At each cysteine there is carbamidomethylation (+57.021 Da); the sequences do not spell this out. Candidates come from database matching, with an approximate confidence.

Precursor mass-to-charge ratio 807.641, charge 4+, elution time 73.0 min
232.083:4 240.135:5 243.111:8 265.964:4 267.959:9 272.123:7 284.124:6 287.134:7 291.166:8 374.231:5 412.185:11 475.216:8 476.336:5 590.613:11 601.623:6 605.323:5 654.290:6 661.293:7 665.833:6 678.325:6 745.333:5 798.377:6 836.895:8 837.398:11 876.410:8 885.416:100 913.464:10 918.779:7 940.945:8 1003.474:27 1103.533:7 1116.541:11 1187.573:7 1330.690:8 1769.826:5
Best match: TSTNAAAQKETLNQPGEQGNAITSHQMQSGK 90%
Elemental formula: C130H215N43O51S
Order taken from the database: T1-A5, A6-T11, L12-N13, G16-N20, T23-H25, Q26-Q28, S29-K31
Peaks accounted for: 243.111 (int(NQ)); 272.123 (b3-H2O); 284.124 (int(PGE)); 287.134 (int(TNA)); 291.166 (y3); 412.185 (int(QPGE)); 475.216 (b5); 590.613 (y17^3); 661.293 (y6-NH3); 665.833 (b13^2); 678.325 (y6); 798.377 (b16-NH3^2); 836.895 (y16^2); 837.398 (y16^2 M+1); 876.410 (y17-H2O^2); 885.416 (y17^2); 940.945 (y18-NH3^2); 1003.474 (y9); 1103.533 (b11); 1116.541 (y10); 1187.573 (y11); 1769.826 (y17)

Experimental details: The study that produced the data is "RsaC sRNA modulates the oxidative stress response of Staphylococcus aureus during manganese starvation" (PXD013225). The biological material was derived from Staphylococcus aureus. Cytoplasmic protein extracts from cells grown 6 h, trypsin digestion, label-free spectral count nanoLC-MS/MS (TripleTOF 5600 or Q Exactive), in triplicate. The sample: material: cytoplasmic proteins; method: label-free nanoLC-MS/MS. Digestion: trypsin.